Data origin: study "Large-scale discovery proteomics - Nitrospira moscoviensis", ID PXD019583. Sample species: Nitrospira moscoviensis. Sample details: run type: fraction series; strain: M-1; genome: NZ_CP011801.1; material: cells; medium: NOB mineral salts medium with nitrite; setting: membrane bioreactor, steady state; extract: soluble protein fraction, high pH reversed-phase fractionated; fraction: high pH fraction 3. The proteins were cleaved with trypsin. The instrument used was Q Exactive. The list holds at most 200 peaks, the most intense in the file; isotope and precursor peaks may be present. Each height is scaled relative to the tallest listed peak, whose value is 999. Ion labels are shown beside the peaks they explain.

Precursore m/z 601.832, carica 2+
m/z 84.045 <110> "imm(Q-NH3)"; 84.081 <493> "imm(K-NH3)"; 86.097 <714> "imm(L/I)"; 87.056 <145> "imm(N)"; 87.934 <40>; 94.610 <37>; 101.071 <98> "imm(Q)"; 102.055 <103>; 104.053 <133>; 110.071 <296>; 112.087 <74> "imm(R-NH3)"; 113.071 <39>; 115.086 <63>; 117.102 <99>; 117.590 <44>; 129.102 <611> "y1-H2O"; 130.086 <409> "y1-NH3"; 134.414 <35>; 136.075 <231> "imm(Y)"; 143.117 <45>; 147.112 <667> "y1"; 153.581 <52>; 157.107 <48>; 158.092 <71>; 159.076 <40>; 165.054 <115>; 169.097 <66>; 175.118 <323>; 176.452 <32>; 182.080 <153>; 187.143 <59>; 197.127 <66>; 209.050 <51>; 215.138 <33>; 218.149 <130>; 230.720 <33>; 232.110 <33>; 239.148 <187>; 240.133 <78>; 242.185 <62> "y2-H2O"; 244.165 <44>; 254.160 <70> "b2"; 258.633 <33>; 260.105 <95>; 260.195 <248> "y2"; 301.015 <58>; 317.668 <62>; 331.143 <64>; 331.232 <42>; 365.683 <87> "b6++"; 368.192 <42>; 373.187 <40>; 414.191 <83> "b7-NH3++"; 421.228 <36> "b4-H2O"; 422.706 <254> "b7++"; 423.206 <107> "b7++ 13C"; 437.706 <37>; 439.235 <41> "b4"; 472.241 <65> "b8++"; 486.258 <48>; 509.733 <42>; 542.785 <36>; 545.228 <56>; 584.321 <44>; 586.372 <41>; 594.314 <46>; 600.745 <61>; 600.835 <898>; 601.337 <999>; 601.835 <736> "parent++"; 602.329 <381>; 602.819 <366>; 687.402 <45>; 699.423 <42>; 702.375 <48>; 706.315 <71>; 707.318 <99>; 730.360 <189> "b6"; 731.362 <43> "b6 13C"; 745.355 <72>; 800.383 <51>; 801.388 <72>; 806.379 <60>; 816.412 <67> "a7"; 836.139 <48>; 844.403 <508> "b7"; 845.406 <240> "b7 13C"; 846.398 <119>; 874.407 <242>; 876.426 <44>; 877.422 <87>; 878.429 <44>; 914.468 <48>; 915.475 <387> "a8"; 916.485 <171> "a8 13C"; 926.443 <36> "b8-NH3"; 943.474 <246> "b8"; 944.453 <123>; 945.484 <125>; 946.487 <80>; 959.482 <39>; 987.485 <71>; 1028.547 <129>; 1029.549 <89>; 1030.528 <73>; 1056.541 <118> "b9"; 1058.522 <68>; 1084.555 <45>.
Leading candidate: RPQGYQNVLK
How sure: 99%
Molecular formula: C53H87N17O15
Intensity explained: 48%
Cleavages seen: 6 of 9
Taxon: Nitrospira moscoviensis
Neutral mass: 1201.649 Da
Order taken from the database: R1-P2, Q3-G4, Y5-Q6